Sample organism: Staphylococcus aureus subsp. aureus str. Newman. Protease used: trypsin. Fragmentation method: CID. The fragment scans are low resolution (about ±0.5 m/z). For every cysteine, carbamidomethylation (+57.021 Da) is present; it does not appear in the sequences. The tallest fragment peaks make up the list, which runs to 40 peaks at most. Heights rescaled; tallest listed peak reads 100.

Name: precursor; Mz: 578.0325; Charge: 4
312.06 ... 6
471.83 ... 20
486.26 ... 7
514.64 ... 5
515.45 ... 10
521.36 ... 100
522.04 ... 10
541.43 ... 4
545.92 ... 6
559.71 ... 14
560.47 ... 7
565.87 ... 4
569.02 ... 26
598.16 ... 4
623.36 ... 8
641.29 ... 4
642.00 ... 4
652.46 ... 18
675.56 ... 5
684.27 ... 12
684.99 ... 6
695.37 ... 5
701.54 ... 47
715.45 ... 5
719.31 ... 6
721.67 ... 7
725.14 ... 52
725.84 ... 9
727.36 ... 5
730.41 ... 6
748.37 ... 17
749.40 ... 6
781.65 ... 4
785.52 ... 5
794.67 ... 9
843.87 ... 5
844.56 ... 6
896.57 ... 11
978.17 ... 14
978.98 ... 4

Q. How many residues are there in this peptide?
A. Residue count: 19.

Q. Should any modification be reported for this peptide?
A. Yes, record a heavy SILAC label on K1, a heavy SILAC label on R8 and a heavy SILAC label on K17.

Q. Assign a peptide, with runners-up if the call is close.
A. {"K(+8)AFYDDNR(+10)PIEYGVHSK(+8)DE": "almost certain"}

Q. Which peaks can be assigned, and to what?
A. 471.83 (y8²⁺), 486.26 (y4), 521.36 (y13³⁺), 559.71 (y14³⁺), 623.36 (y5), 641.29 (y11²⁺), 652.46 (y16³⁺), 684.27 (b11²⁺), 701.54 (y17³⁺), 730.41 (b6-H2O), 748.37 (b6), 749.40 (b6 isotope), 781.65 (y13²⁺), 794.67 (b13²⁺), 843.87 (b14²⁺), 896.57 (y15²⁺), 978.17 (y16²⁺)